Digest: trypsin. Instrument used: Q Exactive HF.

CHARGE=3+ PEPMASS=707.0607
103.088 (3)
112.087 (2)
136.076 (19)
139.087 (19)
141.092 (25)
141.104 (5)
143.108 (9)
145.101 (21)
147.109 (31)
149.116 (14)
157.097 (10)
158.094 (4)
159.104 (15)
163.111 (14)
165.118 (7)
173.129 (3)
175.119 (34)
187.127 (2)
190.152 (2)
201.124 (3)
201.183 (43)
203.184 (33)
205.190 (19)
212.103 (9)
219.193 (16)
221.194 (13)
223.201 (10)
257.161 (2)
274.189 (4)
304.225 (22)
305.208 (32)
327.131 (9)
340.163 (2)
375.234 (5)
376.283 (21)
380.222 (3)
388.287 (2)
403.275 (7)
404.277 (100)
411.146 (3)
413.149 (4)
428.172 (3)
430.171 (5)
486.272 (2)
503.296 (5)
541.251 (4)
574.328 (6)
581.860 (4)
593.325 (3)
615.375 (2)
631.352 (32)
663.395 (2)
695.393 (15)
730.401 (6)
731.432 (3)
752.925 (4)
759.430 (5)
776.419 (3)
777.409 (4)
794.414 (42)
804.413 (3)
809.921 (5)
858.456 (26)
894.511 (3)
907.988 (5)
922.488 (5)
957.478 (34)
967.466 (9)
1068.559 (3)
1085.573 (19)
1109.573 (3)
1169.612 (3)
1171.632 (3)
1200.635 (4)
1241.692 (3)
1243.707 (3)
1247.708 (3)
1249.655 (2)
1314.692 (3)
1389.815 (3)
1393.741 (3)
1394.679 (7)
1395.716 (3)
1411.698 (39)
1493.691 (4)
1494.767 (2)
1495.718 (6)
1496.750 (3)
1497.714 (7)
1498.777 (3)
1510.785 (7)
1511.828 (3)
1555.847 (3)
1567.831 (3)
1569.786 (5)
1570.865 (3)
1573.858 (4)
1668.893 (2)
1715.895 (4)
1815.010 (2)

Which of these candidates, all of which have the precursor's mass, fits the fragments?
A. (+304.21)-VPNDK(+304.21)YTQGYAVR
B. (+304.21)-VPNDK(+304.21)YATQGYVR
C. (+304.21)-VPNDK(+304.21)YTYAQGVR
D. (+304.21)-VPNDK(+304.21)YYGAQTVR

Choice D, (+304.21)-VPNDK(+304.21)YYGAQTVR. Totals of matched b and y ions: 13 for A, 13 for B, 13 for C and 17 for D.

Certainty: 0.99
Peak assignments:
  112.087 R-NH3 immonium
  136.076 Y immonium
  158.094 y1-NH3
  175.119 y1
  257.161 y2-NH3
  274.189 y2
  327.131 int. PND
  375.234 y3
  376.283 a1
  404.277 b1
  486.272 y4-NH3
  503.296 y4
  574.328 y5
  581.860 b5++
  615.375 b3
  631.352 y6
  663.395 b6++
  695.393 y9++
  730.401 b4
  759.430 int. K(+304.21)YY
  776.419 y7-H2O
  794.414 y7
  809.921 y11++
  858.456 y12++
  922.488 int. PNDK(+304.21)Y
  957.478 y8
  1715.895 y12